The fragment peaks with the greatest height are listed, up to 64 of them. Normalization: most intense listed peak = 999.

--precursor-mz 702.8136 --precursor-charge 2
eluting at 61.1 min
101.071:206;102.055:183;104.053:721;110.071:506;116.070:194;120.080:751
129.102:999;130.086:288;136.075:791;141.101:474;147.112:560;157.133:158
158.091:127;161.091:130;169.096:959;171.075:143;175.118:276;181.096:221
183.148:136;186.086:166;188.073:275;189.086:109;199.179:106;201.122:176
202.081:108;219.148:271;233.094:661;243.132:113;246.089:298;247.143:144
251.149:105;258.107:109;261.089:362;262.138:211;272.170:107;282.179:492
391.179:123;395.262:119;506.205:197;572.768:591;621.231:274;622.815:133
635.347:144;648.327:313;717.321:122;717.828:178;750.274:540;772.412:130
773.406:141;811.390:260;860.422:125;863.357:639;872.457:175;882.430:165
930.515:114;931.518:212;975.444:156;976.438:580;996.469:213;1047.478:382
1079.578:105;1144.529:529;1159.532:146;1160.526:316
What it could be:
1. MEPALIEDDEDK (0.99)
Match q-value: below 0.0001 | Protein: Symplekin scaffold protein (SYMPK, A0A671V4Z1) | Observed mass: 1403.613 Da | Residues whose order the peaks leave open: M1-E2
Fragment matches: {"147.112": "y1", "262.138": "y2", "391.179": "y3", "506.205": "y4", "621.231": "y5", "750.274": "y6", "863.357": "y7", "976.438": "y8", "1047.478": "y9", "1144.529": "y10", "572.768": "y10^2", "261.089": "b2", "129.102": "y1-H2O", "130.086": "y1-NH3", "233.094": "a2", "282.179": "int PAL", "395.262": "int PALI", "102.055": "imm E", "104.053": "imm M"}

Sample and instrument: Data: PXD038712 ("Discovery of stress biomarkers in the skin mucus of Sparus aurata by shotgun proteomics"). The analysed material came from Sparus aurata. Conditions of this sample: material: skin mucus; treatment: hypoxia. Enzyme: trypsin. Instrument for these spectra: Q Exactive.